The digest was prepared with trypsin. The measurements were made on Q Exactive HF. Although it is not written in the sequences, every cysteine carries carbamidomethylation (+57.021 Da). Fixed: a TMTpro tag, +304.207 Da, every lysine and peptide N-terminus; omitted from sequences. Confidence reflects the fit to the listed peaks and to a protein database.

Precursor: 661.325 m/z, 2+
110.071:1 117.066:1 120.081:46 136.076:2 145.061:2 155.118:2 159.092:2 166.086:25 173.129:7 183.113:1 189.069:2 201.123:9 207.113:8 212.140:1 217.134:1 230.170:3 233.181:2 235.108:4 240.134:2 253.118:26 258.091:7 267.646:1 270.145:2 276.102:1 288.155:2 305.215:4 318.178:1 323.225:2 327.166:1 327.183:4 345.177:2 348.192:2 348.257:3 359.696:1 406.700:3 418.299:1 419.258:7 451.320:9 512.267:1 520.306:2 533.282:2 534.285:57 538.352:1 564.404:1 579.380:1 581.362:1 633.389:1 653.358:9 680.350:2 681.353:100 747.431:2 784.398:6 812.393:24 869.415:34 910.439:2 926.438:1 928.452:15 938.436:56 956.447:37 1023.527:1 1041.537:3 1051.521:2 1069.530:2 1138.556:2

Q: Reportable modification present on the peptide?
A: The answer is no.

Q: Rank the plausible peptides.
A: NDFMGSLSF (0.99)

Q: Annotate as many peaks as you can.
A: 117.066 (int(GS-CO)) | 120.081 (imm(F)) | 145.061 (int(GS)) | 166.086 (y(1)) | 173.129 (int(SL-CO)) | 183.113 (int(SL-H2O)) | 189.069 (int(MG)) | 201.123 (int(SL)) | 235.108 (y(2)-H2O) | 253.118 (y(2)) | 258.091 (int(MGS-H2O)) | 270.145 (int(SLS-H2O)) | 276.102 (int(MGS)) | 288.155 (int(SLS)) | 305.215 (cleaved tag) | 345.177 (int(GSLS)) | 348.192 (y(3)-H2O) | 419.258 (b(1)) | 534.285 (b(2)) | 653.358 (a(3)) | 681.353 (b(3)) | 784.398 (a(4)) | 812.393 (b(4)) | 869.415 (b(5)) | 928.452 (a(6)) | 938.436 (b(6)-H2O) | 956.447 (b(6)) | 1041.537 (a(7)) | 1051.521 (b(7)-H2O) | 1069.530 (b(7)) | 1138.556 (b(8)-H2O)

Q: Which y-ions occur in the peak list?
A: y1 and y2.